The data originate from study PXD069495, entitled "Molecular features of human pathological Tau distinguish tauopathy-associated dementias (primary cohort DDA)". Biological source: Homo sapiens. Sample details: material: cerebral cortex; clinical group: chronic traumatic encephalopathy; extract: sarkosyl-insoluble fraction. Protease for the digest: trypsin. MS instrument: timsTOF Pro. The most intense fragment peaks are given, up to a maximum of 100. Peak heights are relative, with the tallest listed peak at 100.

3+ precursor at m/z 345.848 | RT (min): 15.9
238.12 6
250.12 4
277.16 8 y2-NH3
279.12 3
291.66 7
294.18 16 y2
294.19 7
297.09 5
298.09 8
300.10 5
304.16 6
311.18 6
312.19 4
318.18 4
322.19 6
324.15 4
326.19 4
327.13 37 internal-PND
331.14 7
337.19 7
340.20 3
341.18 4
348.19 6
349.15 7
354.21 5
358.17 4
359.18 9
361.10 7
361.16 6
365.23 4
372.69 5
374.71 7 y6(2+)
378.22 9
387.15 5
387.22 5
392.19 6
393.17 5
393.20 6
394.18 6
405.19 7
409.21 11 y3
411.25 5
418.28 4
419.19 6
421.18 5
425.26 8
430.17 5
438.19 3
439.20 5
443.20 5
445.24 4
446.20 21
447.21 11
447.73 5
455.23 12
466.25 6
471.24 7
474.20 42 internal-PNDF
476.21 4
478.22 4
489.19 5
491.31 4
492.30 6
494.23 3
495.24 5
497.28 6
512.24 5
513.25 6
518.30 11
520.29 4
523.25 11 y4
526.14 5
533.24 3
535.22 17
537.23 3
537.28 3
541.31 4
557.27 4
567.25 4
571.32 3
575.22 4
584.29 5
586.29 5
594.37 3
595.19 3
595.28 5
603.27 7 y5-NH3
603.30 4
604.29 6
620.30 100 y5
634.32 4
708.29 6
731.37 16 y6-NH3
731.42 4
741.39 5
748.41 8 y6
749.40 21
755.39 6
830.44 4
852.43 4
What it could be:
1. C(pam)IKPNDFK (high)
PTMs: propionamide on C1
Molecular formula: C46H74N12O13S
Cleavages seen: 5 of 7
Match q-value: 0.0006
Protein's organism: Homo sapiens
Observed mass: 1034.522 Da
Order not fixed by the main ion series: C1-I2, F7-K8